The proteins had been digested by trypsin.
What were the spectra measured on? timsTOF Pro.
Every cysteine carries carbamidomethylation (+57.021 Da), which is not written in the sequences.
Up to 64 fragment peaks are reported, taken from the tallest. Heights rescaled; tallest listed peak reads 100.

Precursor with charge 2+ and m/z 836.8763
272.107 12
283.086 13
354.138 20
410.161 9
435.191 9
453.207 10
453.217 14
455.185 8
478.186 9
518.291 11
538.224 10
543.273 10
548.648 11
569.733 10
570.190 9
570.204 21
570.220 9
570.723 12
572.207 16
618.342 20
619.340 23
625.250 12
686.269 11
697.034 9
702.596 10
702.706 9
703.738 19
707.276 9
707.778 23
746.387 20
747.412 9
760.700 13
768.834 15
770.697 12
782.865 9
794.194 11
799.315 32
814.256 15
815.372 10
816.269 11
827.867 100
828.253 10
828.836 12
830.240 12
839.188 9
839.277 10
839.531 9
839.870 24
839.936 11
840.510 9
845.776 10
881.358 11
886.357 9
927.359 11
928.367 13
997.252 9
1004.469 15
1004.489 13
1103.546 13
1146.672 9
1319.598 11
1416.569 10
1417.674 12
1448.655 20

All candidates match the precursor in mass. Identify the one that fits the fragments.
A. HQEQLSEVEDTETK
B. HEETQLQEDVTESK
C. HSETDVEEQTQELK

C, peptide HSETDVEEQTQELK.

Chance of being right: 99%
Assignments: b3 354.14, b4 455.19, y9-H2O^2+ 543.27, b10-H2O^2+ 569.73, b5 570.22, y5 618.34, b12^2+ 707.28, y6 746.39, precursor-H2O^2+ 827.87, b8 927.36, y8 1004.49, y9 1103.55, y11 1319.60, y12 1448.66